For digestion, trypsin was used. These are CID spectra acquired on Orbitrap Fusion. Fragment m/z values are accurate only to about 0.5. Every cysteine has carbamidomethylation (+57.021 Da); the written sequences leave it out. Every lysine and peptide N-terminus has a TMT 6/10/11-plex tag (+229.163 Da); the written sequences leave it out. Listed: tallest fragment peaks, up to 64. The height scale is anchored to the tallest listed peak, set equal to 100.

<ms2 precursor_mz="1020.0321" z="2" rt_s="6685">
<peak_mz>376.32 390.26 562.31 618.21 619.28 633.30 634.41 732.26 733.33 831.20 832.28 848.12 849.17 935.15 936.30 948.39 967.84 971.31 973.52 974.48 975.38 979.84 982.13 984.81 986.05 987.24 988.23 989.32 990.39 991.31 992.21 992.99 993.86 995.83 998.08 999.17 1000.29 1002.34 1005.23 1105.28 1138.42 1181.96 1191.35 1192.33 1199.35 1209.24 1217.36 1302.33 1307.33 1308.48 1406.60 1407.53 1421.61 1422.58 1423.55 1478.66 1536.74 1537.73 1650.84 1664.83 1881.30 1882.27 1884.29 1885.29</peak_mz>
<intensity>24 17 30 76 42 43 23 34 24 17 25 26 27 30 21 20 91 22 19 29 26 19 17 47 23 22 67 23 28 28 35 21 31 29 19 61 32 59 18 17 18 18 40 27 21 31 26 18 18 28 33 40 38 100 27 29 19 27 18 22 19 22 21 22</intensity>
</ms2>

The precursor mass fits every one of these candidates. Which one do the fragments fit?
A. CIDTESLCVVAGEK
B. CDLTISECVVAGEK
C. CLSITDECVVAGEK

CIDTESLCVVAGEK, option A.

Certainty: 99%
Fragment annotation: 376.32: y(1), 390.26: b(1), 562.31: y(3), 618.21: b(3), 633.30: y(4), 634.41: y(4) isotope, 732.26: y(5), 831.20: y(6), 848.12: b(5), 935.15: b(6), 936.30: b(6) isotope, 974.48: y(7)-NH3, 991.31: y(7), 1191.35: y(9), 1192.33: y(9) isotope, 1307.33: b(9), 1406.60: b(10), 1421.61: y(11), 1536.74: y(12)